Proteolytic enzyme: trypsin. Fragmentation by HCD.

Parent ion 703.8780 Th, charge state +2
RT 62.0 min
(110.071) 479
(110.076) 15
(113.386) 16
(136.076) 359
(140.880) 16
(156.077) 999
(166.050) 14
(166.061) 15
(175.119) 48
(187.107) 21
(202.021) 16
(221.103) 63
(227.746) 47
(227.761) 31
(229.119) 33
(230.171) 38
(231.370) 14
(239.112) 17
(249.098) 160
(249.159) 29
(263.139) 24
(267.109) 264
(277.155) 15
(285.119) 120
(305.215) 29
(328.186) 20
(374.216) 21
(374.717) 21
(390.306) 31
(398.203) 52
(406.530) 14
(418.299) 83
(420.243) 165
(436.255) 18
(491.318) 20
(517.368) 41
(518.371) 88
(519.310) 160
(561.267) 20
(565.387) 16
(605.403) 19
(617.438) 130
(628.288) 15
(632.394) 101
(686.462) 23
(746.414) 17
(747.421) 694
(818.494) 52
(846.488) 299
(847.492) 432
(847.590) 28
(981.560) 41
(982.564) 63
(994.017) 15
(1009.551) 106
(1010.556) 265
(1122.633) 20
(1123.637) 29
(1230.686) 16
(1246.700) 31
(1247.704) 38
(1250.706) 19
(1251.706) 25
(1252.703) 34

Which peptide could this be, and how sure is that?
(+304.21)-DVLDVYIEH, probability 99%

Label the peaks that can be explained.
H immonium	110.071
Y immonium	136.076
y1	156.077
internal LD	229.119
internal YI-CO	249.159
internal VY	263.139
y2-H2O	267.109
internal YI	277.155
y2	285.119
whole tag	305.215
internal VLD	328.186
y3	398.203
b1	420.243
a2	491.318
b2	519.310
y4	561.267
b3	632.394
b4	747.421
a5	818.494
b5	846.488
a6	981.560
b6	1009.551
b7	1122.633

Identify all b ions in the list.
b1, b2, b3, b4, b5, b6 and b7.

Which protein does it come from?
DNA replication licensing factor MCM7 (MCM7, P33993), residues 97 to 105.

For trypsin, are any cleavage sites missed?
No missed sites.

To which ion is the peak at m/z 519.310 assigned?
You are looking at b2 at m/z 519.310, which corresponds to the first 2 residues (DV), charge 1+.